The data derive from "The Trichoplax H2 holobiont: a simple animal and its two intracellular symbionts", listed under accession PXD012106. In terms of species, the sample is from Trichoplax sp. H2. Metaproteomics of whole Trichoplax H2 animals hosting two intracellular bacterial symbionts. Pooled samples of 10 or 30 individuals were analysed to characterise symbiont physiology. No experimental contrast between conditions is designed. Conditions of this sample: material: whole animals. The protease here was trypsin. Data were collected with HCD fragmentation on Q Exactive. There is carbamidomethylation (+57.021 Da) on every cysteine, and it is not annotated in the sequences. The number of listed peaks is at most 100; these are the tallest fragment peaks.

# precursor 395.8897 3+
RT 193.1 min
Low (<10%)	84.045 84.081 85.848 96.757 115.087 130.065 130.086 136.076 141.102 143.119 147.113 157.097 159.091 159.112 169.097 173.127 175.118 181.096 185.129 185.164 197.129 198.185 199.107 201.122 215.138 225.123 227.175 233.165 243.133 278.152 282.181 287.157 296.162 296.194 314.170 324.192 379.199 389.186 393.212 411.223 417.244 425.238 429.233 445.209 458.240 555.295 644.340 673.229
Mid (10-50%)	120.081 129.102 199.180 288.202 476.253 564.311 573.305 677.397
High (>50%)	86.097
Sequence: EIVSLAPPTMK
ID confidence: 0.99
Elemental formula: C53H92N12O16S; Monoisotopic mass: 1184.6475 Da; Precursor neutral mass: 1184.647 Da
Explained peaks:
84.045,imm. E-H2O
84.081,imm. K-NH3
86.097,imm. L/I
129.102,y1-H2O+
130.086,y1-NH3+
141.102,int AP-CO
147.113,y1+
169.097,int AP
173.127,int SL-CO
181.096,y3-H2O++
185.129,int LA
199.107,int PT
201.122,int SL
215.138,a2+
225.123,b2-H2O+
243.133,b2+
278.152,y2+
282.181,int LAP
287.157,y5++
296.162,int PPT
324.192,b3-H2O+
379.199,y3+
411.223,b4-H2O+
429.233,b4+
458.240,y4-H2O+
476.253,y4+
555.295,y5-H2O+
573.305,y5+
644.340,y6+